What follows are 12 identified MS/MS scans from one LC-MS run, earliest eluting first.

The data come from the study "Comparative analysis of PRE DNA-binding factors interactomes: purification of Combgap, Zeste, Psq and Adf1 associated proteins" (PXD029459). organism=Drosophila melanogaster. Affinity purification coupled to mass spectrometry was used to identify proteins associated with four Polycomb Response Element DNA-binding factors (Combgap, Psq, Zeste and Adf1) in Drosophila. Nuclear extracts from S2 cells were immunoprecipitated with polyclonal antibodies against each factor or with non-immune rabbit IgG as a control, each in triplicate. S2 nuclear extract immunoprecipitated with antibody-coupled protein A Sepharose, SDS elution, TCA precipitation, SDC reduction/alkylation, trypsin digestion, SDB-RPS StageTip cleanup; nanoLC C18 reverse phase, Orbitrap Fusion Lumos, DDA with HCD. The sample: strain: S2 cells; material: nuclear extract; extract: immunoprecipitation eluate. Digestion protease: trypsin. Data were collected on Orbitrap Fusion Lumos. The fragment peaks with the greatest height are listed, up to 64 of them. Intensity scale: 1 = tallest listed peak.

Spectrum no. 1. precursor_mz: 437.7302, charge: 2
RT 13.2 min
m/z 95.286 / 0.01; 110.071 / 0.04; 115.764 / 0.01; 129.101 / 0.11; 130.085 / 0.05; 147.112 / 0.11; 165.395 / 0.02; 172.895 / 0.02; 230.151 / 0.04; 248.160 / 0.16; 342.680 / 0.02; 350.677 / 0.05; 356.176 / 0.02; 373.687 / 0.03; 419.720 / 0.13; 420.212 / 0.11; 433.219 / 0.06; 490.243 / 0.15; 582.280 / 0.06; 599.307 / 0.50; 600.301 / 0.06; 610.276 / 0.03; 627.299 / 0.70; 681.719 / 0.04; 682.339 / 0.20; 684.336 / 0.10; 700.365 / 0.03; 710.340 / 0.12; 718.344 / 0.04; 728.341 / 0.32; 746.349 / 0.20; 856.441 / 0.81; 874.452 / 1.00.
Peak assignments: {"147.112": "y1+", "248.160": "y2+", "718.344": "y6+", "433.219": "b3+", "490.243": "b4+", "627.299": "b5+", "728.341": "b6+", "129.101": "y1-H2O+", "130.085": "y1-NH3+", "230.151": "y2-H2O+", "350.677": "y6-H2O++", "610.276": "b5-NH3+", "710.340": "b6-H2O+", "599.307": "a5+", "874.452": "precursor+", "110.071": "imm(H)"}
First choice: RFEGHTK
Confidence: very high

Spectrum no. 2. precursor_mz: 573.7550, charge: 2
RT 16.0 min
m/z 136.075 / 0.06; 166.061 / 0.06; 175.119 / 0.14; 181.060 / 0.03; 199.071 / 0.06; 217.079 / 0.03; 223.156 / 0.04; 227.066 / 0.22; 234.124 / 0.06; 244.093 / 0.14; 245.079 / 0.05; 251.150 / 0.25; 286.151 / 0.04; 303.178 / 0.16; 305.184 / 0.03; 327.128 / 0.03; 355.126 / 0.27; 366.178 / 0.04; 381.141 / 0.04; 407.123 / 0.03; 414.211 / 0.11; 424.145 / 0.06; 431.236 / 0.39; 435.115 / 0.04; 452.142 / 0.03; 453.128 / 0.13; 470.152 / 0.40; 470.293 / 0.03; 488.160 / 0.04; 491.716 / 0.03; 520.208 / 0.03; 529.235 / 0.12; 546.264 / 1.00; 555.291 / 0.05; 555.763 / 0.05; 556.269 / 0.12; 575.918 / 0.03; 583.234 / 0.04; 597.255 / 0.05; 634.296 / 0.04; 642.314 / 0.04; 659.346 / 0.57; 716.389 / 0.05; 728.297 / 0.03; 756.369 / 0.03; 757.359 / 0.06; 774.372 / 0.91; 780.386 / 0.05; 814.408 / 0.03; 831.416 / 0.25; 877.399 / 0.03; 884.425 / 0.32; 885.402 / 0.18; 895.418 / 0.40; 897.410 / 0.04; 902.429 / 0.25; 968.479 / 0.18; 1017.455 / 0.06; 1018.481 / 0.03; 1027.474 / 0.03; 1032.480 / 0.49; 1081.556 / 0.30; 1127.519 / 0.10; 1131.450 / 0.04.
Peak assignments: {"175.119": "y1+", "303.178": "y2+", "431.236": "y3+", "546.264": "y4+", "659.346": "y5+", "774.372": "y6+", "902.429": "y7+", "1017.455": "y8+", "245.079": "b2+", "488.160": "b4+", "286.151": "y2-NH3+", "414.211": "y3-NH3+", "529.235": "y4-NH3+", "642.314": "y5-NH3+", "756.369": "y6-H2O+", "757.359": "y6-NH3+", "884.425": "y7-H2O+", "885.402": "y7-NH3+", "227.066": "b2-H2O+", "355.126": "b3-H2O+", "470.152": "b4-H2O+", "583.234": "b5-H2O+", "217.079": "a2+", "244.093": "int DQ"}
First choice: EDQDLDQQR
Confidence: very high

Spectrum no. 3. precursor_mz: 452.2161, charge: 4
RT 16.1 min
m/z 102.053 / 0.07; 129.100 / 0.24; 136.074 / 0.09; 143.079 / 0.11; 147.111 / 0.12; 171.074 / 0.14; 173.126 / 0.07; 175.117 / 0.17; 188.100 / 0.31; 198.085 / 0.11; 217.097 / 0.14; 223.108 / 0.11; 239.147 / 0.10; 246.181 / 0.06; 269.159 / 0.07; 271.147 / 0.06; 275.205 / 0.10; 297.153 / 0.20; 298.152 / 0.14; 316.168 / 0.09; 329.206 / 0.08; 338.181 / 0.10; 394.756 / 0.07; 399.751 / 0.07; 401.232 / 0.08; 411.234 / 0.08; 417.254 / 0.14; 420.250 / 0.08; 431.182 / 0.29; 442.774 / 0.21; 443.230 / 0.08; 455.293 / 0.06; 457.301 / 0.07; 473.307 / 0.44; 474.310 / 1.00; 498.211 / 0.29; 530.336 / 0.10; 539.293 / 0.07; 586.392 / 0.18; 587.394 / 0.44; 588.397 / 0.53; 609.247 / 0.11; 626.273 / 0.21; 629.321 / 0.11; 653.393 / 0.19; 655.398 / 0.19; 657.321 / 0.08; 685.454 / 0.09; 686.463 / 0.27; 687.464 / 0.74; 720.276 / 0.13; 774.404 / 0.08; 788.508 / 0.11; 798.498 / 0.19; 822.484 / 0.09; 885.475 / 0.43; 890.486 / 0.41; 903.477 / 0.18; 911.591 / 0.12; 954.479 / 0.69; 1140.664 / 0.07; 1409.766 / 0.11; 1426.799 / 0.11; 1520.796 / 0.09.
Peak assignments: {"175.117": "y1+", "338.181": "y2+", "498.211": "y3+", "626.273": "y4+", "954.479": "b9+", "609.247": "y4-NH3+", "239.147": "b2-NH3+", "890.486": "b9-CH4SO+", "102.053": "imm(E)", "136.074": "imm(Y)"}
First choice: VRPKPGM[Oxidation]GDPEQC[Carbamidomethyl]YR
Confidence: high

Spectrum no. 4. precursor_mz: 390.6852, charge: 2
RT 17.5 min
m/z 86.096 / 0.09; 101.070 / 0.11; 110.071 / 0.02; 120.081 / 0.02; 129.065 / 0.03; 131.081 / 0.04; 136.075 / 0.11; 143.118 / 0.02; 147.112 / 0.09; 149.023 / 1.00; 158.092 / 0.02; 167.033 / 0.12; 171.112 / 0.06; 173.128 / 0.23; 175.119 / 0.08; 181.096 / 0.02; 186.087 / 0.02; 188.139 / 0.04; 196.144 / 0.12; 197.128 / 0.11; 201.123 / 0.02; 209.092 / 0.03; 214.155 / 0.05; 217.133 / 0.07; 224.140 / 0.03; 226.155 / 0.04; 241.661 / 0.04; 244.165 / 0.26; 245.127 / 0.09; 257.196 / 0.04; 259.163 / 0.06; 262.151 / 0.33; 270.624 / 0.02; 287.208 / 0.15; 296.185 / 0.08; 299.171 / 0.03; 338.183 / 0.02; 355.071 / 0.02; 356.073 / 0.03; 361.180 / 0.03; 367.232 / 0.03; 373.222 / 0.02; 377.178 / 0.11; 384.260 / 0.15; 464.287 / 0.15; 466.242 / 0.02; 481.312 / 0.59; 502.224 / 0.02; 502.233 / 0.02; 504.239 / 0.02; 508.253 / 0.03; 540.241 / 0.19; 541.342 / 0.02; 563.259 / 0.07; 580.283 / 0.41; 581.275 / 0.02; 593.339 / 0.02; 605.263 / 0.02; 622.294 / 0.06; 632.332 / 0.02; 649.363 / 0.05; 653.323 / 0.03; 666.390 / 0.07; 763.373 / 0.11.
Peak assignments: {"175.119": "y1+", "361.180": "y3+", "508.253": "y4+", "622.294": "y5+", "158.092": "y1-NH3+", "605.263": "y5-NH3+", "131.081": "a2+", "245.127": "a3+", "120.081": "imm(F)"}
First choice: SANFGER
Confidence: high

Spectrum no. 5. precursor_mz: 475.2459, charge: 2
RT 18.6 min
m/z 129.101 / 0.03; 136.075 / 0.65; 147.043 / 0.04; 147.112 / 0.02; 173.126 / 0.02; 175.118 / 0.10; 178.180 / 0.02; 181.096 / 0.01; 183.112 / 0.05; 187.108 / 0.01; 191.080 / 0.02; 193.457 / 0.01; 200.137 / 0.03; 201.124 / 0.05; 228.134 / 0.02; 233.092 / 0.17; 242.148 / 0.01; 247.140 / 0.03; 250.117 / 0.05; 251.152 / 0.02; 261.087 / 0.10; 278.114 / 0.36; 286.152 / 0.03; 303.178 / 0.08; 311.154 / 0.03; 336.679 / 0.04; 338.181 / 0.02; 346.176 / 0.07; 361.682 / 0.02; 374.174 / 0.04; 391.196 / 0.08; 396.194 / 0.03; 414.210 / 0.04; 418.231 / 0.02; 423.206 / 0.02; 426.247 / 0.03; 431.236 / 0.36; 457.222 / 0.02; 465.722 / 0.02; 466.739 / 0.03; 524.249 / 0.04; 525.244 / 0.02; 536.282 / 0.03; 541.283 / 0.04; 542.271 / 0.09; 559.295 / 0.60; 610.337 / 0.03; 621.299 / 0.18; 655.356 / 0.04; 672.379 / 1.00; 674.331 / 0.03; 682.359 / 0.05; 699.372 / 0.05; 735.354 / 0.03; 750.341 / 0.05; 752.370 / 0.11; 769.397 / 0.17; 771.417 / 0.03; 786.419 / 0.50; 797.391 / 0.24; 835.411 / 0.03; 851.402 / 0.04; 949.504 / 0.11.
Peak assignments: {"175.118": "y1+", "303.178": "y2+", "431.236": "y3+", "559.295": "y4+", "672.379": "y5+", "786.419": "y6+", "278.114": "b2+", "391.196": "b3+", "286.152": "y2-NH3+", "414.210": "y3-NH3+", "541.283": "y4-H2O+", "542.271": "y4-NH3+", "655.356": "y5-NH3+", "769.397": "y6-NH3+", "261.087": "b2-NH3+", "374.174": "b3-NH3+", "250.117": "a2+", "200.137": "int NL-CO", "228.134": "int NL", "242.148": "int LQ", "136.075": "imm(Y)"}
First choice: YNLQQQR
Confidence: very high

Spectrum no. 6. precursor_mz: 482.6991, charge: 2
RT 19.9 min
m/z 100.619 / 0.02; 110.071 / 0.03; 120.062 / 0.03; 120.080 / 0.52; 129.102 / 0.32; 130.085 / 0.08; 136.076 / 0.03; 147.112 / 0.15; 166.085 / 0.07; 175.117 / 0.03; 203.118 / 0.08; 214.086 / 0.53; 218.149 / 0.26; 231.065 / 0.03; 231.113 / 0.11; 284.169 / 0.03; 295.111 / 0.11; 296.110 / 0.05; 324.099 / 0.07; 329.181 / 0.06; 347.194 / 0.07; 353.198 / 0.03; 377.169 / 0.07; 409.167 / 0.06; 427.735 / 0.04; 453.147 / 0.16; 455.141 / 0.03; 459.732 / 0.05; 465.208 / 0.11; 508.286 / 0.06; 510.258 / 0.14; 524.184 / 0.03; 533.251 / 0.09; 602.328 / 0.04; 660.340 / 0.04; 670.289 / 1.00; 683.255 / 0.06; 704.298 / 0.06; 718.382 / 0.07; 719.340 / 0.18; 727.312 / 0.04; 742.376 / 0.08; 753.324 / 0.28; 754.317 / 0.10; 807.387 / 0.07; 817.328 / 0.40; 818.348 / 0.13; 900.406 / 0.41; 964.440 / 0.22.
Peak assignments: {"147.112": "y1+", "218.149": "y2+", "347.194": "y3+", "510.258": "y4+", "670.289": "y5+", "817.328": "y6+", "409.167": "y6++", "295.111": "b2+", "455.141": "b3+", "129.102": "y1-H2O+", "130.085": "y1-NH3+", "329.181": "y3-H2O+", "753.324": "y6-CH4SO+", "377.169": "y6-CH4SO++", "231.113": "b2-CH4SO+", "683.255": "b5-CH4SO+", "296.110": "int C[Carbamidomethyl]Y-CO", "324.099": "int C[Carbamidomethyl]Y", "453.147": "int C[Carbamidomethyl]YE", "524.184": "int C[Carbamidomethyl]YEA", "120.080": "imm(F)", "136.076": "imm(Y)"}
First choice: FM[Oxidation]C[Carbamidomethyl]YEAK
Confidence: very high

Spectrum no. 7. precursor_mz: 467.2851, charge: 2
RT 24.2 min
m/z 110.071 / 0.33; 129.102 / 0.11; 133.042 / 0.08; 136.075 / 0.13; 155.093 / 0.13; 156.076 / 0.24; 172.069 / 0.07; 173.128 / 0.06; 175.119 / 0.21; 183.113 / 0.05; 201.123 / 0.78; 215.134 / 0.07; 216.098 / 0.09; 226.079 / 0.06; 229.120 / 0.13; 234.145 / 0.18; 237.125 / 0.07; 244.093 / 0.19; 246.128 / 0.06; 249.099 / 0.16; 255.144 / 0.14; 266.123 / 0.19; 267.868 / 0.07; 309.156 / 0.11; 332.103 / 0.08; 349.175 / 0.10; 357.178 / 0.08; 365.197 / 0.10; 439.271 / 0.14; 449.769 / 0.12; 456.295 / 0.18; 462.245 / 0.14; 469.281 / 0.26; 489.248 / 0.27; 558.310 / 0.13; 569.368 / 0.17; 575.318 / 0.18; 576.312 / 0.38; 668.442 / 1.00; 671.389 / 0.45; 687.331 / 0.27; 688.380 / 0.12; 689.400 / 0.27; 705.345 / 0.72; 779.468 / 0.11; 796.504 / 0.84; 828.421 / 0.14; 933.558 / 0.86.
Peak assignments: {"175.119": "y1+", "456.295": "y4+", "569.368": "y5+", "668.442": "y6+", "796.504": "y7+", "266.123": "b2+", "365.197": "b3+", "439.271": "y4-NH3+", "779.468": "y7-NH3+", "249.099": "b2-NH3+", "558.310": "b5-NH3+", "671.389": "b6-NH3+", "933.558": "precursor+", "110.071": "imm(H)"}
First choice: HQVLPLAR
Confidence: very high

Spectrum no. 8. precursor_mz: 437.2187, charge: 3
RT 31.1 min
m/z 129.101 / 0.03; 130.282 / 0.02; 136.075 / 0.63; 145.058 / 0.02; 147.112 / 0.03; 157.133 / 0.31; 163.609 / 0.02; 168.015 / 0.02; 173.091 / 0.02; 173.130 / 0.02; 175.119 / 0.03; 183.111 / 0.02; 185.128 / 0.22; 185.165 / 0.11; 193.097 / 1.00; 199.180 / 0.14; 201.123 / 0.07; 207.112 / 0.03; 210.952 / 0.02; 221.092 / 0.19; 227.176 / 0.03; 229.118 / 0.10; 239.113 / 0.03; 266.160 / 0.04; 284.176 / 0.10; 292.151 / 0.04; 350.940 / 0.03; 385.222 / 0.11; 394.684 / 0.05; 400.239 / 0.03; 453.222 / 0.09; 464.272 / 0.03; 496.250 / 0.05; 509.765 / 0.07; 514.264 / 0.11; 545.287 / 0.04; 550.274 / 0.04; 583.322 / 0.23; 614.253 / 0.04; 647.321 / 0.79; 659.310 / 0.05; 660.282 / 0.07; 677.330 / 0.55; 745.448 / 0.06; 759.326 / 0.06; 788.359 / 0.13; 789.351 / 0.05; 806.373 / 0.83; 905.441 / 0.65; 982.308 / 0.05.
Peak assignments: {"147.112": "y1+", "284.176": "y2+", "385.222": "y3+", "514.264": "y4+", "677.330": "y5+", "806.373": "y6+", "905.441": "y7+", "453.222": "y7++", "509.765": "y8++", "545.287": "y9++", "221.092": "b2+", "266.160": "y2-H2O+", "496.250": "y4-H2O+", "659.310": "y5-H2O+", "788.359": "y6-H2O+", "789.351": "y6-NH3+", "394.684": "y6-H2O++", "193.097": "a2+", "157.133": "int AL-CO", "185.128": "int AL", "201.123": "int VE-CO", "229.118": "int VE", "239.113": "int TH", "136.075": "imm(Y)"}
First choice: GYALVEYETHK
Confidence: very high

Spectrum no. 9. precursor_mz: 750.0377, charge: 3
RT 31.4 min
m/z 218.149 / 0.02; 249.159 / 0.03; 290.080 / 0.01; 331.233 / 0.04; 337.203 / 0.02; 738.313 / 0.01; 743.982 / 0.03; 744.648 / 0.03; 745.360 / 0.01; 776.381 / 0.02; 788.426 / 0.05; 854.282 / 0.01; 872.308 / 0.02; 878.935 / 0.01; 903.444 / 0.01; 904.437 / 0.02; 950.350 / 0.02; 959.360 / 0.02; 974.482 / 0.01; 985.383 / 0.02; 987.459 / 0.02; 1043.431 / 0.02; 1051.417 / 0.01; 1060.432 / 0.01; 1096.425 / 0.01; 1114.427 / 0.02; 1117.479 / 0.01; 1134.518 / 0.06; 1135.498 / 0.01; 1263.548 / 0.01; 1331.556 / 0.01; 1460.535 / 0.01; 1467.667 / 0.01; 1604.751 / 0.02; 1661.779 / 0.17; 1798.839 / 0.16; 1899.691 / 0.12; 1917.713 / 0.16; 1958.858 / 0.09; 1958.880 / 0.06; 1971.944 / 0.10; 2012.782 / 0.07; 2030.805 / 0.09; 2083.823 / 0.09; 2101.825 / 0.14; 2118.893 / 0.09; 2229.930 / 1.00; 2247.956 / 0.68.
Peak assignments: {"218.149": "y2+", "776.381": "y7+", "904.437": "y8+", "878.935": "y16++", "1971.944": "y18+", "249.159": "a2+"}
First choice: LYSQFAAHQAQVQSQDIDAK
Confidence: high
Another precursor seems to contribute: EC[Carbamidomethyl]C[Carbamidomethyl]HGDLLEC[Carbamidomethyl]ADDRADLAK (3+, m/z 749.99): b2+ 290.080, y3+ 331.233, y7+ 788.426, b7+ 872.308, b8+ 985.383, b9+ 1114.427, y10+ 1134.518, y14+ 1604.751, y15+ 1661.779, y16+ 1798.839, b16+ 1917.713, y17+ 1958.880, b17+ 2030.805, b18+ 2101.825, y18+ 2118.893

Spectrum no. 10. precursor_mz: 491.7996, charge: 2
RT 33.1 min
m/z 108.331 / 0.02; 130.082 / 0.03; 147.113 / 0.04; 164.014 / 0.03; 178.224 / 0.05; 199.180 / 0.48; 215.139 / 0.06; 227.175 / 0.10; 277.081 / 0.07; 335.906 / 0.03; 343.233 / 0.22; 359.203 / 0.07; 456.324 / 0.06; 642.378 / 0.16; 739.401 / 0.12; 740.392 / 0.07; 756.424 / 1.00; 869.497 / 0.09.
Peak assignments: {"147.113": "y1+", "343.233": "y3+", "456.324": "y4+", "642.378": "y6+", "756.424": "y7+", "869.497": "y8+", "227.175": "b2+", "739.401": "y7-NH3+", "199.180": "a2+"}
First choice: LINGELPVK
Confidence: very high

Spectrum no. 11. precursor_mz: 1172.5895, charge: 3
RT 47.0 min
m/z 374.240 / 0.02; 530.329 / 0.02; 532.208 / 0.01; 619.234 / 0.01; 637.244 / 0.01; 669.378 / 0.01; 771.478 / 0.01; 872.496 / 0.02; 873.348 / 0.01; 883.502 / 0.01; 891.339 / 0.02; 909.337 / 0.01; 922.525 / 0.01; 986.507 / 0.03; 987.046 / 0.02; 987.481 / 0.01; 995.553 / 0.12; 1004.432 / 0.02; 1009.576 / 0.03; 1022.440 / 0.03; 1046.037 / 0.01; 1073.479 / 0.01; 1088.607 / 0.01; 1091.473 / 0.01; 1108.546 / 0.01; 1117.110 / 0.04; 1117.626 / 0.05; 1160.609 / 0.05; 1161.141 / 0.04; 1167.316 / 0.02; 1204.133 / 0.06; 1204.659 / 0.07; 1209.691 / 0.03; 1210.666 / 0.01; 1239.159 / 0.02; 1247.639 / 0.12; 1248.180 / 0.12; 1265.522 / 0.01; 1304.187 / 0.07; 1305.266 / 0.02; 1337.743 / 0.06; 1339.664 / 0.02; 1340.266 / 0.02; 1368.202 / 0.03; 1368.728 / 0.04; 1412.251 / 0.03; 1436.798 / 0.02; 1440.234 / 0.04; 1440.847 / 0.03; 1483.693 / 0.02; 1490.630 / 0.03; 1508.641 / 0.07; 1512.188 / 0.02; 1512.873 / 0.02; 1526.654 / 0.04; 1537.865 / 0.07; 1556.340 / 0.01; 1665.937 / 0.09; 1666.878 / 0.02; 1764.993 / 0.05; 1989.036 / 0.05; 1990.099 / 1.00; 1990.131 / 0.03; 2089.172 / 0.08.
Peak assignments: {"374.240": "y3+", "530.329": "y5+", "771.478": "y7+", "1009.576": "y9+", "1209.691": "y11+", "1337.743": "y12+", "669.378": "y12++", "1436.798": "y13+", "1537.865": "y14+", "1665.937": "y15+", "1764.993": "y16+", "1990.099": "y18+", "995.553": "y18++", "2089.172": "y19+", "1088.607": "y20++", "1117.110": "y21++", "1204.133": "y23++", "1304.187": "y25++", "637.244": "b8+", "1022.440": "b13+", "1526.654": "b19+", "987.046": "y18-NH3++", "1239.159": "y24-NH3++", "619.234": "b8-H2O+", "891.339": "b12-H2O+", "1004.432": "b13-H2O+", "1091.473": "b14-H2O+", "1265.522": "b16-H2O+", "1508.641": "b19-H2O+"}
First choice: SSSGSSGSGSGALSSSGSVPQVQTVQSLHTLQGVQVK
Confidence: very high

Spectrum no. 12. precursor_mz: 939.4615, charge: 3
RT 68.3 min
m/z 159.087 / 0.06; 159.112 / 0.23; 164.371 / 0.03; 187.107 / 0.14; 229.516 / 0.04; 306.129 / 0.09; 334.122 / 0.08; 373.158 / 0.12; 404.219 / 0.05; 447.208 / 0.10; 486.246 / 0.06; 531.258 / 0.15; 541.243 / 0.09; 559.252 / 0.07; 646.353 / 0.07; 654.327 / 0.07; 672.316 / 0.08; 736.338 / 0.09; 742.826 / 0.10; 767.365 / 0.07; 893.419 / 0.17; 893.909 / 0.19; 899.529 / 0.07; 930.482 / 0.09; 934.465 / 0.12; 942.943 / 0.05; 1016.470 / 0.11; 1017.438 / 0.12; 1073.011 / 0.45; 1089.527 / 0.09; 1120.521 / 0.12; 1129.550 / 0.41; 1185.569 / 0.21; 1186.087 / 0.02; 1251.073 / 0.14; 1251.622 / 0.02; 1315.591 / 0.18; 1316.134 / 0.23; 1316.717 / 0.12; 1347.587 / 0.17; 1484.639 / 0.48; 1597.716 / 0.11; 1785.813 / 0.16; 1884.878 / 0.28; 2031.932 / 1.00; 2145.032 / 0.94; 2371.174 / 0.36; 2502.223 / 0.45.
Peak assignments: {"404.219": "y3+", "646.353": "y5+", "1089.527": "y9+", "1347.587": "y11+", "1484.639": "y12+", "742.826": "y12++", "1597.716": "y13+", "1785.813": "y15+", "893.419": "y15++", "1884.878": "y16+", "942.943": "y16++", "2031.932": "y17+", "1016.470": "y17++", "2145.032": "y18+", "1073.011": "y18++", "1129.550": "y19++", "187.107": "b2+", "559.252": "b5+", "541.243": "b5-H2O+", "654.327": "b6-H2O+", "159.112": "a2+", "531.258": "a5+"}
First choice: SVEGWILFVTSIHEEAQEDEIQEK
Confidence: very high